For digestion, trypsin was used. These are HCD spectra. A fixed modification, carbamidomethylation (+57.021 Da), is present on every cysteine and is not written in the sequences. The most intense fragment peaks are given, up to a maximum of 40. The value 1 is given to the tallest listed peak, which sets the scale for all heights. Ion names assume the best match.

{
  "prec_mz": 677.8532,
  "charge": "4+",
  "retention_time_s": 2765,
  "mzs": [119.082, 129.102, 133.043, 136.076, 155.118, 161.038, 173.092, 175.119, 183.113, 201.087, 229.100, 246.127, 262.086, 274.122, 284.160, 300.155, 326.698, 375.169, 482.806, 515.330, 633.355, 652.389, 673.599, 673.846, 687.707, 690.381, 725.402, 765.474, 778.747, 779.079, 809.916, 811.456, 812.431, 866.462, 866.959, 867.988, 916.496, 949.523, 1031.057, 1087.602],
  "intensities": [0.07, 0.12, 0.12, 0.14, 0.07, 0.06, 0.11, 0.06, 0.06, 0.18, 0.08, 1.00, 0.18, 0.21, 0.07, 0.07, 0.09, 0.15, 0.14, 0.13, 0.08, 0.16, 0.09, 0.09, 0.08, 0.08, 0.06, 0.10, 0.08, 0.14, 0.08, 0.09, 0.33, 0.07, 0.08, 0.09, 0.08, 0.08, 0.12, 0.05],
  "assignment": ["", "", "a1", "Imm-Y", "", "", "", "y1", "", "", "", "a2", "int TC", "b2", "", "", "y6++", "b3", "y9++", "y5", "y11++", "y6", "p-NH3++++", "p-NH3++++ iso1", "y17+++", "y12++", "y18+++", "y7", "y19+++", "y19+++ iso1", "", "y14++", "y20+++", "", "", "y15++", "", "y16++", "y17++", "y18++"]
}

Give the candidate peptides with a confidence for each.
CITCIYYLNKNWDAKLHGGILR (confidence 99%)